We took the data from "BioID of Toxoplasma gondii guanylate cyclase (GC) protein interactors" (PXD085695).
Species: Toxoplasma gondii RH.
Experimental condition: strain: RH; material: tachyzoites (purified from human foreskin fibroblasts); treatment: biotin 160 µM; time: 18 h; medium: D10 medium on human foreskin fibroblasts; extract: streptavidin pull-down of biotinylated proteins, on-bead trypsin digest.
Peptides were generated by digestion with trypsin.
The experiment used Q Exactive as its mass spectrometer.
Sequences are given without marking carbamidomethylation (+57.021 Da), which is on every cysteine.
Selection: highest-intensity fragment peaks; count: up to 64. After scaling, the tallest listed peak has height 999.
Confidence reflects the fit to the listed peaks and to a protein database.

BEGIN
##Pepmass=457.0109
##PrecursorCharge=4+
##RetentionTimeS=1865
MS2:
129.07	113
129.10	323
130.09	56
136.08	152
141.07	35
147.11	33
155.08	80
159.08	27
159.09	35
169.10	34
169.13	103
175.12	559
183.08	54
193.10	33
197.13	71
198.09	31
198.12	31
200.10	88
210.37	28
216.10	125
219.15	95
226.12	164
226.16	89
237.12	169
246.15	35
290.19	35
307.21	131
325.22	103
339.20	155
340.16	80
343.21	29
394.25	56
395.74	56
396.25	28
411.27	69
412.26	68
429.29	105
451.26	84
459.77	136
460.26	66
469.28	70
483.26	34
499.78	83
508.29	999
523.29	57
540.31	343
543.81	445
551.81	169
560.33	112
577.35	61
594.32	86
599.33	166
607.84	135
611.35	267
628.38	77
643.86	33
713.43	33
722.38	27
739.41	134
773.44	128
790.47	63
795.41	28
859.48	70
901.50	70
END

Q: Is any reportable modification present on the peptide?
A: No reportable modification.

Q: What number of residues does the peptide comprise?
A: The peptide is 16 residues long.

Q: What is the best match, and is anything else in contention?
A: KPVSQAQAPQNVFVRR
How sure: 0.99

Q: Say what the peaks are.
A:
- y8++, 508.29
- y1, 175.12
- y9++, 543.81
- b5, 540.31
- b6, 611.35
- y10-NH3++, 599.33
- int PQ, 226.12
- y8+++, 339.20
- y7++, 459.77
- y10++, 607.84
- b7, 739.41
- b3-H2O, 307.21
- y6-NH3, 773.44
- int SQ, 216.10
- y4-NH3, 560.33
- b3, 325.22
- int PV-CO, 169.13
- b2, 226.16
- int QA, 200.10
- b6-NH3, 594.32
- y7-NH3++, 451.26
- y8-NH3++, 499.78
- int PQN, 340.16
- int PV, 197.13
- y7-NH3, 901.50
- b4, 412.26
- y6, 790.47
- y4, 577.35
- b5-NH3, 523.29
- b4-H2O, 394.25
- y6++, 395.74
- int AP, 169.10
- int SQ-H2O, 198.09
- int PQ-CO, 198.12
- b7-NH3, 722.38

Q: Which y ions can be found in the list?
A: y1, y4, y6, y7, y8, y9 and y10.